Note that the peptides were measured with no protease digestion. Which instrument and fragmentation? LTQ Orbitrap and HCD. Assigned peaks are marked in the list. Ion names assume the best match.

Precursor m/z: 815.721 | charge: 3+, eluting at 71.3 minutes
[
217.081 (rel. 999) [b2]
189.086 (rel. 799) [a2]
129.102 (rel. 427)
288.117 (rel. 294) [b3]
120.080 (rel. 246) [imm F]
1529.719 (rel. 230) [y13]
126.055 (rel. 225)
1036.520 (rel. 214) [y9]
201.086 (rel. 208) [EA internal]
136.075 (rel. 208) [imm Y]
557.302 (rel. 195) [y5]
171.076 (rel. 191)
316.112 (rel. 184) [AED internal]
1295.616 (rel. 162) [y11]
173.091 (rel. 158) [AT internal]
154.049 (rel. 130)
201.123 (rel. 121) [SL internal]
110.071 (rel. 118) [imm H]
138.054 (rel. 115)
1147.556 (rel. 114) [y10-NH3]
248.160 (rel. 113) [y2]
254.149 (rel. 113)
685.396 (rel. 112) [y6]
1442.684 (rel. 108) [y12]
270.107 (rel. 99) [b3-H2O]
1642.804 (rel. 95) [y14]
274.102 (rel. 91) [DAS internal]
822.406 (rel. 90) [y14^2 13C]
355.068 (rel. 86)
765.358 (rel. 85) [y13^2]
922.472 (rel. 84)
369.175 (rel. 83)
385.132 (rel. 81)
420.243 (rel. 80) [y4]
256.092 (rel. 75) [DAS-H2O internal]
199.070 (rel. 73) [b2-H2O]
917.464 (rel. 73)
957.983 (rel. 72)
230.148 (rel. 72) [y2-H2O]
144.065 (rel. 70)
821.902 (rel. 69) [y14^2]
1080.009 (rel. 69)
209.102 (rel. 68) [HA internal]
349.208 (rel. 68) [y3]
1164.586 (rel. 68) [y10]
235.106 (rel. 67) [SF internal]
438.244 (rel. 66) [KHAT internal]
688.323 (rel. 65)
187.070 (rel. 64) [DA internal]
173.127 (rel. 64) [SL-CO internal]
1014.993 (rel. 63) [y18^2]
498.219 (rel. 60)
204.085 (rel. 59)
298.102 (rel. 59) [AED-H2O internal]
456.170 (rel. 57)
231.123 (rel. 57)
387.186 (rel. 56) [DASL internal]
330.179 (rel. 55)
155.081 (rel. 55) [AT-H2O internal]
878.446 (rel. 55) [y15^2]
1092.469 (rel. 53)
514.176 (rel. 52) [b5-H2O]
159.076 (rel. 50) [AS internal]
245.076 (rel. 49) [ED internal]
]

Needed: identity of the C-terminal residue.
T, threonine.

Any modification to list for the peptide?
None to report.

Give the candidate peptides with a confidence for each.
SEAEDASLLSFMQGYMKHATKT
Probability: 99%

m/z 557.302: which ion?
The ion y5 accounts for m/z 557.302: the last 5 residues (HATKT), charge 1+.

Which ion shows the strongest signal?
The peak at m/z 217.081 is b2: the first 2 residues (SE), charge 1+.